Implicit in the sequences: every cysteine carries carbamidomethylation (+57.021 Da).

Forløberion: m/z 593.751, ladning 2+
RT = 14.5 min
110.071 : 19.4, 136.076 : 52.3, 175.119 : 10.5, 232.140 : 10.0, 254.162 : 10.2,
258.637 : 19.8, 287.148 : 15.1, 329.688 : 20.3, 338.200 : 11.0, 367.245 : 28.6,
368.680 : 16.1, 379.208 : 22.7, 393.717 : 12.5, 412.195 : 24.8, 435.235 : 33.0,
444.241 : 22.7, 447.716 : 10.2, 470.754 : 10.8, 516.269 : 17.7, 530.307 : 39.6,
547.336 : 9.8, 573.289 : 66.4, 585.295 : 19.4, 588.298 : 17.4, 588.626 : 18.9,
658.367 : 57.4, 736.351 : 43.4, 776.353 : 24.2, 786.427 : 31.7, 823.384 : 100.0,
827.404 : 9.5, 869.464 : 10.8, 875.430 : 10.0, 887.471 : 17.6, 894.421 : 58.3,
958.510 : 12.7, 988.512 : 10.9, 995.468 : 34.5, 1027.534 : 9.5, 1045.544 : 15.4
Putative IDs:
1) DDESMYVEAK (toss-up, 60%)
2) something else (toss-up, 40%)
What each peak is:
110.071 : 19.4 unknown, 136.076 : 52.3 immonium Y, 175.119 : 10.5 unknown, 232.140 : 10.0 unknown, 254.162 : 10.2 unknown,
258.637 : 19.8 unknown, 287.148 : 15.1 unknown, 329.688 : 20.3 unknown, 338.200 : 11.0 unknown, 367.245 : 28.6 unknown,
368.680 : 16.1 unknown, 379.208 : 22.7 unknown, 393.717 : 12.5 unknown, 412.195 : 24.8 unknown, 435.235 : 33.0 unknown,
444.241 : 22.7 unknown, 447.716 : 10.2 unknown, 470.754 : 10.8 unknown, 516.269 : 17.7 unknown, 530.307 : 39.6 unknown,
547.336 : 9.8 unknown, 573.289 : 66.4 unknown, 585.295 : 19.4 unknown, 588.298 : 17.4 unknown, 588.626 : 18.9 unknown,
658.367 : 57.4 unknown, 736.351 : 43.4 unknown, 776.353 : 24.2 unknown, 786.427 : 31.7 unknown, 823.384 : 100.0 unknown,
827.404 : 9.5 y7+, 869.464 : 10.8 unknown, 875.430 : 10.0 unknown, 887.471 : 17.6 unknown, 894.421 : 58.3 unknown,
958.510 : 12.7 unknown, 988.512 : 10.9 unknown, 995.468 : 34.5 unknown, 1027.534 : 9.5 unknown, 1045.544 : 15.4 unknown
Looks chimeric with: RPIYQQTASYGHFGR, 3+, precursor 594.30. Ions: y1+ 175.119, y2+ 232.140, b2+ 254.162, b3+ 367.245, y3+ 379.208, y4+ 516.269, b4+ 530.307, y5+ 573.289, b5+ 658.367, y6+ 736.351, b6+ 786.427, y7+ 823.384, b7+ 887.471, y8+ 894.421, b8+ 958.510, y9+ 995.468, b9+ 1045.544

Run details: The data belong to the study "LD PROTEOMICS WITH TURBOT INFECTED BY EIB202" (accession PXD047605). Taxonomy: Scophthalmus maximus. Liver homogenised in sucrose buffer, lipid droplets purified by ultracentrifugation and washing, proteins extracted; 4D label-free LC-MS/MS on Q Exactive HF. Sample conditions: material: liver lipid droplets; time: 48 hours post-injection; treatment: PBS injection (control). Enzymatic digestion was performed using trypsin. The instrument was Q Exactive HF, and the fragmentation method was HCD.